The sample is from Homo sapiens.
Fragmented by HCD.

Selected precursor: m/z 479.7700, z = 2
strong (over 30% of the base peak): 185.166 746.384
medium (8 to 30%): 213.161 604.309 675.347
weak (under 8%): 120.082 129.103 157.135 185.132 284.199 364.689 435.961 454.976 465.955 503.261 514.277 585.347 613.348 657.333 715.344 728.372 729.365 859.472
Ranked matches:
  VIAATNRVD: secure, 99%
Modified residues: none
Theoretical neutral mass: 957.5243 Da
Explained intensity: 90%
Backbone bonds with an ion: 5 of 8
From protein: 26S proteasome regulatory subunit 6A (PSMC3, P17980)
Observed mass: 957.525 Da
What each peak is: 185.166 (a2), 213.161 (b2), 284.199 (b3), 364.689 (y7-H2O++), 503.261 (y4), 604.309 (y5), 657.333 (y6-H2O), 675.347 (y6), 728.372 (y7-H2O), 729.365 (y7-NH3), 746.384 (y7), 859.472 (y8)